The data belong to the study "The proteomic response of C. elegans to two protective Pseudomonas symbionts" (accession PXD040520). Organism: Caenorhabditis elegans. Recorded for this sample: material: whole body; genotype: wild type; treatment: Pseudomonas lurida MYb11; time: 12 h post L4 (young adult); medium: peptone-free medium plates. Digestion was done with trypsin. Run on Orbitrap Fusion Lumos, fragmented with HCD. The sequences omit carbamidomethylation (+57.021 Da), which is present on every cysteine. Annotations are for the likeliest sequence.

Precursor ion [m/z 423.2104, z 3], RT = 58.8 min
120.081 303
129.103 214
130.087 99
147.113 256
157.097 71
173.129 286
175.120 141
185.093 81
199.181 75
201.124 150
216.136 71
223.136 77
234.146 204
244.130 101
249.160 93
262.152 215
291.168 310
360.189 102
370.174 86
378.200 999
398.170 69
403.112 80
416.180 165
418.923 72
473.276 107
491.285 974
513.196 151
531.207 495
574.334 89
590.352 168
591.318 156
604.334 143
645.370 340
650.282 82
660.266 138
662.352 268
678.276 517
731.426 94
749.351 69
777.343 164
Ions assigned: {"y1": 147.113, "y2": 234.146, "y3": 291.168, "y4": 378.200, "y5": 491.285, "y6": 590.352, "b2": 244.130, "b4": 416.180, "b5": 531.207, "b6": 678.276, "b7": 777.343, "y1-H2O": 129.103, "y1-NH3": 130.087, "y4-H2O": 360.189, "y5-H2O": 473.276, "b4-H2O": 398.170, "b5-H2O": 513.196, "b6-H2O": 660.266, "a2": 216.136, "a6": 650.282, "a7": 749.351, "int IS-CO": 173.129, "int IS": 201.124, "int DGDD": 403.112, "imm(F)": 120.081}
Peptide candidates:
1. KDGDDFVISGSK (very high, 99%)
Modified residues: none
Theoretical neutral mass: 1266.6092 Da
Precursor error: +0.1 ppm
Cleavages seen: 9 of 11
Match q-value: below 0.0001
Organism: Caenorhabditis elegans
Neutral mass: 1266.609 Da
Stretches of unproven order: K1-D2, G3-D4